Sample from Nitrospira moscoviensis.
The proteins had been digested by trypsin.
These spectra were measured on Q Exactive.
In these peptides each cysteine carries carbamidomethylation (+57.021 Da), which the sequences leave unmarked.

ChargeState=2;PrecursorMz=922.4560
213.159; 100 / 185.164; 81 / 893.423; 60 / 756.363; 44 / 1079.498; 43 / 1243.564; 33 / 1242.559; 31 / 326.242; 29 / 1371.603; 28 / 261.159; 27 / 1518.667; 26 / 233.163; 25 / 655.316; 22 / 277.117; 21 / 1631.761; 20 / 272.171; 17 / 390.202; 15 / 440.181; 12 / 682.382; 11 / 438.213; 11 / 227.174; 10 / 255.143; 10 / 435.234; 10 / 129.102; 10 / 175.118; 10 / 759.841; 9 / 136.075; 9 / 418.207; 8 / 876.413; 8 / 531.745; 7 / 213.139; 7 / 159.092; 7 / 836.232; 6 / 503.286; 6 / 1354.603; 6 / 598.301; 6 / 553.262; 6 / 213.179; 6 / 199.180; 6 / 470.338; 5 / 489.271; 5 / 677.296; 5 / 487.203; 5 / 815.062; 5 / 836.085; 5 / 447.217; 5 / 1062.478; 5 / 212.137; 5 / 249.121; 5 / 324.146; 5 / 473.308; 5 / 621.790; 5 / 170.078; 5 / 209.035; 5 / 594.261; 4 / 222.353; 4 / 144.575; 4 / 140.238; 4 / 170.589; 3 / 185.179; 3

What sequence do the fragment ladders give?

Neutral mass 1842.897 Da (precursor m/z 922.4560, 2+).

y ladder, read from the C-terminal end, beginning with water plus a proton (19.018):
y1 175.118: +156.100 = R
y2 272.171: +97.053 = P
y3 435.234: +163.063 = Y
y4 598.301: +163.067 = Y
y5 655.316: +57.015 = G
y6 756.363: +101.047 = T
y7 893.423: +137.060 = H
y8 1079.498: +186.075 = W
y9 1242.559: +163.061 = Y
y10 1371.603: +129.044 = E
y11 1518.667: +147.064 = F
y12 1631.761: +113.094 = L/I
From the final y ion to the full peptide (MH+): 212.14 = perhaps L/I + V (order unknown)

Starting from a proton (1.007), the b series reads from the N-terminus:
b2 213.159: +212.152 = perhaps L/I + V (order unknown)
b3 326.242: +113.083 = L/I
b4 473.308: +147.066 = F

Partial sequence: [212.152]LFEYWHTGYYPR. L stands for leucine or isoleucine, which have the same mass.

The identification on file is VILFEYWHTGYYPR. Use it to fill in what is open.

Gap 212.152 -> VI (212.152)
Total: 1842.909 Da calculated, 1842.897 Da from the precursor.

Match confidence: 99%
Fragment matches: 213.159 (b2) | 185.164 (a2) | 893.423 (y7) | 756.363 (y6) | 1079.498 (y8) | 1243.564 (y9 13C) | 1242.559 (y9) | 326.242 (b3) | 1371.603 (y10) | 261.159 (int(LF)) | 1518.667 (y11) | 233.163 (int(LF-CO)) | 655.316 (y5) | 277.117 (int(FE)) | 1631.761 (y12) | 272.171 (y2) | 390.202 (int(LFE)) | 440.181 (int(FEY)) | 438.213 (y7-H2O++) | 227.174 (int(IL)) | 255.143 (y2-NH3) | 435.234 (y3) | 175.118 (y1) | 759.841 (y11++) | 136.075 (imm(Y)) | 418.207 (y3-NH3) | 531.745 (y8-NH3++) | 159.092 (imm(W)) | 503.286 (int(ILFE)) | 598.301 (y4) | 553.262 (int(LFEY)) | 199.180 (int(IL-CO)) | 677.296 (y10-H2O++) | 447.217 (y7++) | 1062.478 (y8-NH3) | 249.121 (int(FE-CO)) | 324.146 (int(WH)) | 473.308 (b4) | 621.790 (y9++)